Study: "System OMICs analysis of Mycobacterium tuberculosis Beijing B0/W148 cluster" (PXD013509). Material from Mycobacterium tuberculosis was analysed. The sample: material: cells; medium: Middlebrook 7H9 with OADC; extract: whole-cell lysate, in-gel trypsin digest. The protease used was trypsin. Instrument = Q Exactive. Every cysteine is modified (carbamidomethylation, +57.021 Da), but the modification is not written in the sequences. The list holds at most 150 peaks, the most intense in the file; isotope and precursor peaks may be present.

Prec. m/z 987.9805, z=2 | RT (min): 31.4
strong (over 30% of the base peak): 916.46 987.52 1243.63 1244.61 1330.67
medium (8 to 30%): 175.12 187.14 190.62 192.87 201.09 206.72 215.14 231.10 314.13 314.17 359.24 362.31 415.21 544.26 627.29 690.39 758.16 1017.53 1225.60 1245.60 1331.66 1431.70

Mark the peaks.
175.12 y1, 359.24 y3, 916.46 y8, 1017.53 y9, 1243.63 y11, 1330.67 y12, 1431.70 y13, 201.09 b2, 314.17 b3, 415.21 b4, 544.26 b5, 1225.60 y11-H2O, 627.29 b6-H2O, 187.14 int(LT-CO), 215.14 int(LT), 231.10 int(TE), 314.13 int(SPE)

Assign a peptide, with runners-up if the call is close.
AELTETSPETPETTEAIR
Assignment confidence: 0.99
Other possibilities: none